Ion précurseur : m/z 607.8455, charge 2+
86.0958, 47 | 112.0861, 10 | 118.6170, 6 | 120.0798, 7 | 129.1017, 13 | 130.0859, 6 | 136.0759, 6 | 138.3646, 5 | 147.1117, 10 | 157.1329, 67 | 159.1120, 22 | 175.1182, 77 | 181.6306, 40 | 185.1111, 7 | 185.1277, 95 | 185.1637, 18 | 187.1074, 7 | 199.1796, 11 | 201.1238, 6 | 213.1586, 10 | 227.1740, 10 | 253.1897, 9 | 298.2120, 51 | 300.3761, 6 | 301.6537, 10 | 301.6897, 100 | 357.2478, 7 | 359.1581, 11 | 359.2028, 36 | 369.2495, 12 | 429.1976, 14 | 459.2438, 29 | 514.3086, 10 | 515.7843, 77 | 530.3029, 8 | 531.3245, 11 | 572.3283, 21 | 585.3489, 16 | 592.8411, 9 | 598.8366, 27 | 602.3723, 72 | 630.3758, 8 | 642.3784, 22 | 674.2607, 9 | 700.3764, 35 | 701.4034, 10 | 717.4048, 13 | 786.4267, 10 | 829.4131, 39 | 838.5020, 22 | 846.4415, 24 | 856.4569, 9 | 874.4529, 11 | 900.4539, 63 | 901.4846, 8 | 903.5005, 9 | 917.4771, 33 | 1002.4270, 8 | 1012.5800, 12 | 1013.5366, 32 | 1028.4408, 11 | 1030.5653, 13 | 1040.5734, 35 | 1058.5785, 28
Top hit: ALLAEDASLRR
Estimated probability: 99%
Lower-ranked matches: none close
PTMs: none; Theoretical neutral mass: 1213.6779 Da; Mass error: -1.2 ppm; Share of listed intensity explained: 73%; Backbone bonds with an ion: 7 of 10; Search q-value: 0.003; Order taken from the database: A7-R10
Peak identities:
| m/z | ion |
|---|---|
| 301.6897 | y5++ |
| 185.1277 | b2 |
| 515.7843 | y9++ |
| 175.1182 | y1 |
| 602.3723 | y5 |
| 157.1329 | a2 |
| 900.4539 | y8-NH3 |
| 298.2120 | b3 |
| 86.0958 | Imm-L/I |
| 829.4131 | y7-NH3 |
| 359.2028 | y6++ |
| 1040.5734 | b10 |
| 700.3764 | y6-NH3 |
| 917.4771 | y8 |
| 1013.5366 | y9-NH3 |
| 459.2438 | y8++ |
| 598.8366 | precursor-H2O++ |
| 846.4415 | y7 |
| 572.3283 | y10++ |
| 585.3489 | y5-NH3 |
| 429.1976 | LAED internal |
| 1030.5653 | y9 |
| 717.4048 | y6 |
| 369.2495 | b4 |
| 1012.5800 | a10 |
| 199.1796 | LL-CO internal |
| 112.0861 | Imm-R-NH3 |
| 514.3086 | y4-NH3 |
| 227.1740 | LL internal |
| 201.1238 | SL internal |

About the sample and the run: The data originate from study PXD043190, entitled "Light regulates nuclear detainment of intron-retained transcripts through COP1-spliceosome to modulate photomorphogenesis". The sample was taken from Arabidopsis thaliana. Conditions of this sample: genotype: DCS3 overexpression (HA tag); treatment: immunoprecipitation bait DCS3 (HA tag). Peptides were produced with trypsin as the protease. Precursors were fragmented using HCD; instrument: Orbitrap Fusion.